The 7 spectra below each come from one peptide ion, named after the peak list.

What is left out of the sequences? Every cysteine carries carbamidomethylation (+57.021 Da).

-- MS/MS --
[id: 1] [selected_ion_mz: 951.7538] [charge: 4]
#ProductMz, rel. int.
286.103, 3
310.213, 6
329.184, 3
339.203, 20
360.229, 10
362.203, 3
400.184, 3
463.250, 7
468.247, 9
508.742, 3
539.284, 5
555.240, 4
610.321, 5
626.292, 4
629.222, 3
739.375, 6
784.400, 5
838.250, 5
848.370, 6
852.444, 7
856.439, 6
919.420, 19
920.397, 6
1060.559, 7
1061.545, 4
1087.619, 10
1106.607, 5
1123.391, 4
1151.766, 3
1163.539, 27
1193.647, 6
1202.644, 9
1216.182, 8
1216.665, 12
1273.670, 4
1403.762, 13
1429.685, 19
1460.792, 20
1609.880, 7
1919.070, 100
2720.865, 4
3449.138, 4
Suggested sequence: ALSENGFEAPFPIQEAAIPLVLQGKDVIGQAHTGTGK (prob. 90%)
Calculated mass: 3802.9894 Da; Matched intensity: 59%; Bonds covered: 10 of 36
Marked peaks: {"y19": 1919.070, "b11": 1163.539, "PIQ internal": 339.203, "b9": 919.420, "y22²⁺": 1087.619, "PIQE internal": 468.247, "y24²⁺": 1216.182, "y16": 1609.880, "y5": 463.250, "y9": 856.439, "PLV internal": 310.213, "b8": 848.370, "PIQEA internal": 539.284, "PIQEAA internal": 610.321, "b6-NH3": 555.240, "y4": 362.203, "QEAA internal": 400.184}

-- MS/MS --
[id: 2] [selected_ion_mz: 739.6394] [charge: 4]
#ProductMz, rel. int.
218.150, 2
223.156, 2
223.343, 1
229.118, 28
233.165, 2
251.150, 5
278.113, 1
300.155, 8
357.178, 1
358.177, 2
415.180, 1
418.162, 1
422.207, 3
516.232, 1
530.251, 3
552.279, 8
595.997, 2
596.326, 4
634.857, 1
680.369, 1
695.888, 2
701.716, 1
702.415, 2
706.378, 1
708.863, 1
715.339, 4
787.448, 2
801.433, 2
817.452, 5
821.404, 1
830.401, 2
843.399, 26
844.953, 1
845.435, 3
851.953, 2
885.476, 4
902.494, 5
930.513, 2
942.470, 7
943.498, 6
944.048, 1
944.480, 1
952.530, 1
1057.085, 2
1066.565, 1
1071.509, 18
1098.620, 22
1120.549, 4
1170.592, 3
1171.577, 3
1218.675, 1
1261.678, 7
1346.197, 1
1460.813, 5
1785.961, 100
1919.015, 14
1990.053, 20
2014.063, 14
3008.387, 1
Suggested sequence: HLVDSYQVEVPSGYIEKGEAPLAAARR (prob. 90%)
Calculated mass: 2954.5250 Da; Matched intensity: 61%; Bonds covered: 10 of 26
Marked peaks: {"y17": 1785.961, "VE internal": 229.118, "b7": 843.399, "b9": 1071.509, "y19": 2014.063, "b5": 552.279, "b8": 942.470, "b2": 251.150, "b6": 715.339, "b10": 1170.592, "b7²⁺": 422.207, "y20²⁺": 1057.085, "b6²⁺": 358.177, "y15²⁺": 801.433, "a2": 223.156, "y17³⁺": 595.997, "QVE internal": 357.178, "y16²⁺": 844.953, "y12²⁺": 634.857}

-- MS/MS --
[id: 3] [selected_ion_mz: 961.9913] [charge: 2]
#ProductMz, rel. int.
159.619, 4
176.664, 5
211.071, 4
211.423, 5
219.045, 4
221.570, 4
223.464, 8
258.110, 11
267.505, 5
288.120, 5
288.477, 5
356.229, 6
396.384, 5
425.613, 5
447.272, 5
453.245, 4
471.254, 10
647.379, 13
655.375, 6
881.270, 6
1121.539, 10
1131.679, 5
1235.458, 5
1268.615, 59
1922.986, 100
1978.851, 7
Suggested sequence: KVQDAIFACQDSLKGSR (prob. 90%)
Calculated mass: 1921.9680 Da; Matched intensity: 69%; Bonds covered: 6 of 16
Marked peaks: {"precursor": 1922.986, "y11": 1268.615, "y6": 647.379, "b4": 471.254, "y10": 1121.539, "b6": 655.375, "b3": 356.229, "y4": 447.272, "b4-H2O": 453.245}

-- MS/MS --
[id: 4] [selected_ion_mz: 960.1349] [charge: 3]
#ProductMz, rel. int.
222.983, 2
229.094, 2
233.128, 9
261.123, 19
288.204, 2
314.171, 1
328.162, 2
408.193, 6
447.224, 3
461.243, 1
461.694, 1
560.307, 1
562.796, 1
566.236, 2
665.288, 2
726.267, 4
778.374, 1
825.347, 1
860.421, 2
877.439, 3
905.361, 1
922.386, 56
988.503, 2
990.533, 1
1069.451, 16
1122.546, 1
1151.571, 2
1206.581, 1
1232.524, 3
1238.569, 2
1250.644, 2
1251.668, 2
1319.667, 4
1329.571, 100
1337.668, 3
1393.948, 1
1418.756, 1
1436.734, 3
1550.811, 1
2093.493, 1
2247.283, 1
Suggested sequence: IAEFVGQDKYVSVLPYFPVCSSCGR (prob. 99%)
Calculated mass: 2877.3830 Da; Matched intensity: 91%; Bonds covered: 16 of 24
Marked peaks: {"y11": 1329.571, "y8": 922.386, "PY internal": 261.123, "y9": 1069.451, "PY-CO internal": 233.128, "PYF internal": 408.193, "b12-H2O": 1319.667, "y6": 726.267, "b13": 1436.734, "y10": 1232.524, "AEFV internal": 447.224, "b12": 1337.668, "y11²⁺": 665.288, "y5": 566.236, "b10": 1151.571, "b11": 1250.644, "b8": 860.421, "b9": 988.503, "y7": 825.347, "b3": 314.171, "b13-H2O": 1418.756, "y8-NH3": 905.361, "y19-H2O²⁺": 1122.546, "y8²⁺": 461.694, "b5": 560.307, "b4": 461.243}

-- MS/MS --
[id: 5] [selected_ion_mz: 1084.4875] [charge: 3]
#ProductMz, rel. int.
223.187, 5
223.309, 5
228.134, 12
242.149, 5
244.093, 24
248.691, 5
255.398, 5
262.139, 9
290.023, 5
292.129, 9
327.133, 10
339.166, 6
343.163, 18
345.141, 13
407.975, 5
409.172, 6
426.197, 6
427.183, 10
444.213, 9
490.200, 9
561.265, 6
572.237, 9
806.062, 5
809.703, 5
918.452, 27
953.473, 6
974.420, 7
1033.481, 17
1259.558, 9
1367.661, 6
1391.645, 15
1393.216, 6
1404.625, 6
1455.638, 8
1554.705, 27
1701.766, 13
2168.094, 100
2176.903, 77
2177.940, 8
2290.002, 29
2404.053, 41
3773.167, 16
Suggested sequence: VNETYQLNIGGDMDFYNMLDEERLEDK (prob. 90%)
Calculated mass: 3250.4435 Da; Matched intensity: 61%; Bonds covered: 12 of 26
Marked peaks: {"y18": 2176.903, "y20": 2404.053, "y19": 2290.002, "y12": 1554.705, "y7": 918.452, "NE internal": 244.093, "b3": 343.163, "y8": 1033.481, "y11": 1391.645, "NET internal": 345.141, "y13": 1701.766, "LN internal": 228.134, "b4-NH3": 427.183, "y2": 262.139, "b4": 444.213, "YQ internal": 292.129, "y15²⁺": 974.420, "y23²⁺": 1404.625, "b4-H2O": 426.197, "QL internal": 242.149}

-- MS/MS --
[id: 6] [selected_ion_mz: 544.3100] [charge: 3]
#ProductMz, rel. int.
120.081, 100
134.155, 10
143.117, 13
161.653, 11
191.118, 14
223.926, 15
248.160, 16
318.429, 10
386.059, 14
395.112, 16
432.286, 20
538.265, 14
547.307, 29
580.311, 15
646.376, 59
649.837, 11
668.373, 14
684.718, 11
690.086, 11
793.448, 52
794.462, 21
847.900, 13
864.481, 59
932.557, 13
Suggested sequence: LGLAGNAAVAFVDLATK (prob. 90%)
Calculated mass: 1629.9090 Da; Matched intensity: 67%; Bonds covered: 7 of 16
Marked peaks: {"Imm-F": 120.081, "y6": 646.376, "y8": 864.481, "y7": 793.448, "y5": 547.307, "y4": 432.286, "y2": 248.160, "b7-NH3": 580.311, "b8": 668.373, "a2": 143.117}

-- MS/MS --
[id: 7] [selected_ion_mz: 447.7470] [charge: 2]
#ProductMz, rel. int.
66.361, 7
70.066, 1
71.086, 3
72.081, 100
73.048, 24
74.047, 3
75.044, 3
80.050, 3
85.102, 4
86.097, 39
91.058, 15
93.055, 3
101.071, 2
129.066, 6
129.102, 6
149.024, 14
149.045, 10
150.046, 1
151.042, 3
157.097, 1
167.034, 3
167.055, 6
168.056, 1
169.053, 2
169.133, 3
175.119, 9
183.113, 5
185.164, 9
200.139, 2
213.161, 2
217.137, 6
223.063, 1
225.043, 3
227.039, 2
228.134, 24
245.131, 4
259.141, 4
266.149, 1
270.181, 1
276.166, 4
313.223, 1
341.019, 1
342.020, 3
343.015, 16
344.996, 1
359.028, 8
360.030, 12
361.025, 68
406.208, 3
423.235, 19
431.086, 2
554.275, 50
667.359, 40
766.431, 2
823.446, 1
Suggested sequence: AGVIMFTR (prob. 99%)
Calculated mass: 893.4793 Da; Matched intensity: 59%; Bonds covered: 7 of 7
Marked peaks: {"Imm-V": 72.081, "y4": 554.275, "y5": 667.359, "Imm-L/I": 86.097, "b3": 228.134, "y3": 423.235, "VI-CO internal": 185.164, "y1": 175.119, "GV-CO internal": 129.102, "b2": 129.066, "IM-CO internal": 217.137, "y2": 276.166, "IM internal": 245.131, "y2-NH3": 259.141, "y3-NH3": 406.208, "VI internal": 213.161, "a3": 200.139, "a2": 101.071, "y6": 766.431, "GVI internal": 270.181, "y7": 823.446, "GV internal": 157.097}

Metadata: Source species: Nitrososphaera viennensis EN76. The enzyme used for digestion was trypsin. The experiment used Q Exactive Plus as its mass spectrometer. Processing: isotope clusters collapsed and converted to charge 1; other peaks left as measured.